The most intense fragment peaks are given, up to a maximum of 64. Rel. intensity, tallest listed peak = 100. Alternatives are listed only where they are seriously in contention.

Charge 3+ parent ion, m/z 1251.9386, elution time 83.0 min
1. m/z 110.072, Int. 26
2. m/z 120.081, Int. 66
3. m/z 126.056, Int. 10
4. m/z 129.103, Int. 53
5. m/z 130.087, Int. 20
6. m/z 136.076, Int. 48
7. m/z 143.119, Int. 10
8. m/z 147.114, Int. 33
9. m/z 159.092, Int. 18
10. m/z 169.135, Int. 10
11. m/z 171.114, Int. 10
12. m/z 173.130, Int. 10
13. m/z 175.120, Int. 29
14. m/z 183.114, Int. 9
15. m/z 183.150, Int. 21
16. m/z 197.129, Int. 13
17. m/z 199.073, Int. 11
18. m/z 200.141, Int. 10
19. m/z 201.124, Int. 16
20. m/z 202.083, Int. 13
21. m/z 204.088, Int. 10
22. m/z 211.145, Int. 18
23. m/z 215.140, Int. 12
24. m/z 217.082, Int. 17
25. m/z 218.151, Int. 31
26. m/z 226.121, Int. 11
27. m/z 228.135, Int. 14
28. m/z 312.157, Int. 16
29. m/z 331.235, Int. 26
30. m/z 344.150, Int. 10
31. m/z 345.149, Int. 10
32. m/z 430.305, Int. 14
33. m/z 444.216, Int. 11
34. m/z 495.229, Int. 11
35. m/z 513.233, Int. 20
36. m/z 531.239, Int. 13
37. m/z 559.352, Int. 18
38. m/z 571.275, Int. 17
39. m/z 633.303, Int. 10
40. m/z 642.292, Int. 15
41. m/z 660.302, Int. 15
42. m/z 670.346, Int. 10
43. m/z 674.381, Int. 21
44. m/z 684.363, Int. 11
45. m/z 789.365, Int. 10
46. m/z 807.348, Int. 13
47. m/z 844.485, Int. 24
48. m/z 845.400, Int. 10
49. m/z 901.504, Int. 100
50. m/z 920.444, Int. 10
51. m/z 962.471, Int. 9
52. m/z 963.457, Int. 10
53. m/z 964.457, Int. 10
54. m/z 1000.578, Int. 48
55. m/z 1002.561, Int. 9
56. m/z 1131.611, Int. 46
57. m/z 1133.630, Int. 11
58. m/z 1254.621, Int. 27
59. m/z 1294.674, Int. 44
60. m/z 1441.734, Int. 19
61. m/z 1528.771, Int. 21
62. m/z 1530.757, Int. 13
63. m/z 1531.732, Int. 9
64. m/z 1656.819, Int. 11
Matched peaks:
120.081  immonium F
129.103  y1-H2O
130.087  y1-NH3
136.076  immonium Y
143.119  int. GI-CO
147.114  y1
171.114  int. GI
199.073  b2-H2O
200.141  y2-H2O
201.124  y2-NH3
202.083  int. NS
217.082  b2
218.151  y2
228.135  int. IN
312.157  b3-H2O
331.235  y3
344.150  int. DDL
430.305  y4
444.216  b4
513.233  b5-H2O
531.239  b5
559.352  y5
660.302  b6-H2O
674.381  y6
844.485  y8
901.504  y9
962.471  b9
1000.578  y10
1131.611  y11
1294.674  y12
1441.734  y13
1528.771  y14
1531.732  b28-H2O++
1656.819  y15
ID: ESINSFQGVLDGKYDDLSEQSFYMVGGIDEVIAK
How sure: 99%
Chemical formula: C166H253N39O58S
Calculated monoisotopic mass: 3752.7767 Da
Mass error: +4.6 ppm
Explained intensity: 68%
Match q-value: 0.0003
Residues whose order the peaks leave open: E1-S2, I3-N4, F6-V9, L10-E19, G27-I28

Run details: Protein digestion was performed with trypsin. The technique used to fragment the peptides was HCD.